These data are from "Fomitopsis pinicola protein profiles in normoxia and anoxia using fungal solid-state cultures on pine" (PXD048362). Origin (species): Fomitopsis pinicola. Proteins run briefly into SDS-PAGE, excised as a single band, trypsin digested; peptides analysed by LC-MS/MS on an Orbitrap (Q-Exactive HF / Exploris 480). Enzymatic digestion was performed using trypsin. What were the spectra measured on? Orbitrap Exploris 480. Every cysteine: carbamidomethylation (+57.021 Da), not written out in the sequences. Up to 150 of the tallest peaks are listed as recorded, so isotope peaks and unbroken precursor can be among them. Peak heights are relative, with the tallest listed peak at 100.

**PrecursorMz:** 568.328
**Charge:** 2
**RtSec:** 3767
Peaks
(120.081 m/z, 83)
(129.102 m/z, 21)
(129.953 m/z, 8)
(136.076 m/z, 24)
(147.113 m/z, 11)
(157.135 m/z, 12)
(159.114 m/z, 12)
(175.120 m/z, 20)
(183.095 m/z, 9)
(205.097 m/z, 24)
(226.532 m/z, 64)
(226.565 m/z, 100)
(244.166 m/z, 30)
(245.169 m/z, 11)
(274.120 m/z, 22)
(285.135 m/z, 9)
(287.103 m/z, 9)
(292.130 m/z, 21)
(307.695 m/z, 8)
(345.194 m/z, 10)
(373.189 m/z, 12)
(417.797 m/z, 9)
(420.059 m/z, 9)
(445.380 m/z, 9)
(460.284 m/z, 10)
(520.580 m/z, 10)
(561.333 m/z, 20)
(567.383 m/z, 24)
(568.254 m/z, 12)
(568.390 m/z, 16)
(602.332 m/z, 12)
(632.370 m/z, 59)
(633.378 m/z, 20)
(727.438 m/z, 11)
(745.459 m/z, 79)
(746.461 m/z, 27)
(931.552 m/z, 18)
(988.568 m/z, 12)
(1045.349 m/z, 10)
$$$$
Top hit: FGSVLATALTR (confident, 99%)
Modified residues: none | Calculated mass: 1134.6397 Da | Intensity explained: 49% | Bond coverage: 8 of 10 | Neutral mass: 1134.641 Da | Order not shown by the fragments: A8-T10
Matched peaks:
y1: 175.120
y4: 460.284
y5: 561.333
y6: 632.370
y7: 745.459
y9: 931.552
y10: 988.568
b2: 205.097
b3: 292.130
y7-H2O: 727.438
b3-H2O: 274.120
b4-H2O: 373.189
imm. F: 120.081
y6 M+1: 633.378
y7 M+1: 746.461